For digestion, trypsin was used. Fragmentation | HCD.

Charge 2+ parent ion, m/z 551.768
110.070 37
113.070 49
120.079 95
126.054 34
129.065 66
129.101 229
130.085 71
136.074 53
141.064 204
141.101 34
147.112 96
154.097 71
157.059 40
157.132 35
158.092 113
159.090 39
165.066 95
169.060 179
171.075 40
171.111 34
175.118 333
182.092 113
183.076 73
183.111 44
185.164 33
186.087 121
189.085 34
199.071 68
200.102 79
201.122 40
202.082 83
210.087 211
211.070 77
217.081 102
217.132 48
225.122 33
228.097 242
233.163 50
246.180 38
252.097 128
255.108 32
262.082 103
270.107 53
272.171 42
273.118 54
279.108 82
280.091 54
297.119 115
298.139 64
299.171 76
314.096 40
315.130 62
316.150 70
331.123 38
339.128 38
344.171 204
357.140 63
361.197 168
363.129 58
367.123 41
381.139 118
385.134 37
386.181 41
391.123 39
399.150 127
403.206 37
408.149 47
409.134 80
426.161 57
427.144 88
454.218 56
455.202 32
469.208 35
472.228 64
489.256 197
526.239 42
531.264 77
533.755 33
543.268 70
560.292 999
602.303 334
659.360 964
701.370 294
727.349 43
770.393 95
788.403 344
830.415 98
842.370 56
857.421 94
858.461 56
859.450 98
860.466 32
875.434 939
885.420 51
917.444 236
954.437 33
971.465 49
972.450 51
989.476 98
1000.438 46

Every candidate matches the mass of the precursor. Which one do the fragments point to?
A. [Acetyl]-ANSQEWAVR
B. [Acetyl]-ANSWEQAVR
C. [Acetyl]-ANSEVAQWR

Candidate C: [Acetyl]-ANSEVAQWR.

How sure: confident, 99%
Labelled peaks:
- y(1)-NH3, 158.092
- W immonium, 159.090
- VA internal, 171.111
- y(1), 175.118
- SE-CO internal, 189.085
- SE-H2O internal, 199.071
- a(2), 200.102
- NS internal, 202.082
- b(2)-H2O, 210.087
- b(2)-NH3, 211.070
- SE internal, 217.081
- b(2), 228.097
- b(3)-H2O, 297.119
- SEV-H2O internal, 298.139
- VAQ internal, 299.171
- b(3), 315.130
- SEV internal, 316.150
- NSE internal, 331.123
- y(2)-NH3, 344.171
- y(2), 361.197
- AQW internal, 386.181
- b(4)-H2O, 426.161
- b(4)-NH3, 427.144
- y(3)-NH3, 472.228
- y(3), 489.256
- y(4)-NH3, 543.268
- y(4), 560.292
- y(5), 659.360
- y(6)-H2O, 770.393
- y(6), 788.403
- y(7)-H2O, 857.421
- y(7), 875.434
- y(8)-H2O, 971.465
- y(8)-NH3, 972.450
- y(8), 989.476